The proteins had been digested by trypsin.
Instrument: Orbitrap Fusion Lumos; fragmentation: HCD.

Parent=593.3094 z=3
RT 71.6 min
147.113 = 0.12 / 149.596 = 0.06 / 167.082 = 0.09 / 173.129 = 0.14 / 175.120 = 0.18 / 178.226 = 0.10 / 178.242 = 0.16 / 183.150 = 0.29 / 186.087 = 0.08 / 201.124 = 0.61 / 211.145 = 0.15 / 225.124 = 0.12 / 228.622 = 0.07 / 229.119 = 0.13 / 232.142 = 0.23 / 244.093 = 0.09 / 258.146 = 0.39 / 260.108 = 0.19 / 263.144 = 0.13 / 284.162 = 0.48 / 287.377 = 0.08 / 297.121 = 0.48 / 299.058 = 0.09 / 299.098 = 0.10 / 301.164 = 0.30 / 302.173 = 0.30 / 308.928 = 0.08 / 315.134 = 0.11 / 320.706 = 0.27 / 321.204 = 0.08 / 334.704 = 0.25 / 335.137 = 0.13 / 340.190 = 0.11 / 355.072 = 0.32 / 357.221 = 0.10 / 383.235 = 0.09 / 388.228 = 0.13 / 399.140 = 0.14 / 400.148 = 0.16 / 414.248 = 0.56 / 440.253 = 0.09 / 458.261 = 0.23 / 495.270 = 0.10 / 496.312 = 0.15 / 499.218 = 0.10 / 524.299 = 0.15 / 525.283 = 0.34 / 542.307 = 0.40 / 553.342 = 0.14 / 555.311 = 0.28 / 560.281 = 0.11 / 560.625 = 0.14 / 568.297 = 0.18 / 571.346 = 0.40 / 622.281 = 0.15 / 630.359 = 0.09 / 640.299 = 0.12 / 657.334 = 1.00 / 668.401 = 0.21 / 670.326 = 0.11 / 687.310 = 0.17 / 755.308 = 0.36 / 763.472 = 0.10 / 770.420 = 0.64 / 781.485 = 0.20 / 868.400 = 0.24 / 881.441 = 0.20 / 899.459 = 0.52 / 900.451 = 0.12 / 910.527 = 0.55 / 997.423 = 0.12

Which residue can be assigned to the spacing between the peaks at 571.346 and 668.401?
Observed difference: 97.055. Matching residue: proline (P). Residue mass: 97.053.

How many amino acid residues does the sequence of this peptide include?
A total of 15 residues.

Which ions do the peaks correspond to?
int(SL-28): 173.129
y(1): 175.120
int(LP-28): 183.150
int(SL): 201.124
int(LP): 211.145
int(LD): 229.119
y(2): 232.142
int(DQ): 244.093
int(KE): 258.146
y(3)-98: 301.164
b(6)(2+): 334.704
int(PIE): 340.190
y(3): 399.140
y(4)-98: 414.248
b(4)-18: 440.253
b(4): 458.261
y(8)(2+): 499.218
y(5)-98: 542.307
b(5)-18: 553.342
y(10)-98(2+): 555.311
int(PIELD): 568.297
b(5): 571.346
y(5)-18: 622.281
y(6)-98: 657.334
b(6): 668.401
y(6): 755.308
b(7)-18: 763.472
y(7)-98: 770.420
b(7): 781.485
y(7): 868.400
y(8)-98: 899.459
b(8): 910.527
y(8): 997.423

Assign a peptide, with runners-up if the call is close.
IKESLPIELDQLS(ph)GR (prob. 99%)

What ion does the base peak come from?
Peak m/z 657.334 -> y(6)-98: the last 6 residues (DQLSGR), charge 1+ after loss of phosphoric acid.

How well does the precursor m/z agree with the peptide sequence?
The computed m/z is 593.3080; the error is therefore +2.3 ppm.

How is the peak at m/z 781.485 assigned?
At m/z 781.485 the ion is b(7), which denotes the first 7 residues (IKESLPI), charge 1+.